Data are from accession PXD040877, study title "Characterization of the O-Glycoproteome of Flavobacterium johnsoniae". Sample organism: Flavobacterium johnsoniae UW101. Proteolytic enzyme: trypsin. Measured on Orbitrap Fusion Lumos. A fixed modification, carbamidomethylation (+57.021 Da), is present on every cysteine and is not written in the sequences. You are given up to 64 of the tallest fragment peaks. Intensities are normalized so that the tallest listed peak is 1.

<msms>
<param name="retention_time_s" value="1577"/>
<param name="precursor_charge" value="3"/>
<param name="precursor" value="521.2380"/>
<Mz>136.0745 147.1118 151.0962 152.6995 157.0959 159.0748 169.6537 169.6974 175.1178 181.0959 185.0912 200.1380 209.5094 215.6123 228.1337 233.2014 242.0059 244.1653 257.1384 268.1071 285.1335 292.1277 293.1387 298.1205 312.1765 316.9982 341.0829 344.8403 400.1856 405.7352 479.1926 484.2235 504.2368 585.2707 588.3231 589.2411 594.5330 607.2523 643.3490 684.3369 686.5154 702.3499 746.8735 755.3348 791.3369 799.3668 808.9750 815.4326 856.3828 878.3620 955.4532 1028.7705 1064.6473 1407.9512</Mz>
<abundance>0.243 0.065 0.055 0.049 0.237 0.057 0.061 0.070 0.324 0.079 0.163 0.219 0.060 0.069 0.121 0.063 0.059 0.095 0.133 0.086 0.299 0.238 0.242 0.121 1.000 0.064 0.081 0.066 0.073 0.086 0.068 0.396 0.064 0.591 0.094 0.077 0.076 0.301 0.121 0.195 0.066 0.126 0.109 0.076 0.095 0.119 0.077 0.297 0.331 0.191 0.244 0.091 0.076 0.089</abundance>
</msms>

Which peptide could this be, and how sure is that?
1. SPMYQVGDVTGDHR	high

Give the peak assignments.
136.0745 → Imm-Y
157.0959 → a2
159.0748 → int TG
175.1178 → y1
185.0912 → b2
200.1380 → int QV-CO
228.1337 → int QV
292.1277 → int YQ
293.1387 → y5^2
298.1205 → b3-H2O
312.1765 → y2
400.1856 → y7^2
479.1926 → b4
484.2235 → y4
585.2707 → y5
589.2411 → b5-H2O
607.2523 → b5
684.3369 → y6
799.3668 → y7
856.3828 → y8
878.3620 → b8
955.4532 → y9

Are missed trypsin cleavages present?
No site was missed.

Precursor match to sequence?
m/z (calc) = 521.2403; error = -4.4 ppm.

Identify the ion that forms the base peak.
Ion: y2. m/z: 312.1765. Corresponds to the last 2 residues (HR), charge 1+.

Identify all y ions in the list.
y1, y2, y4, y5, y6, y7, y8 and y9.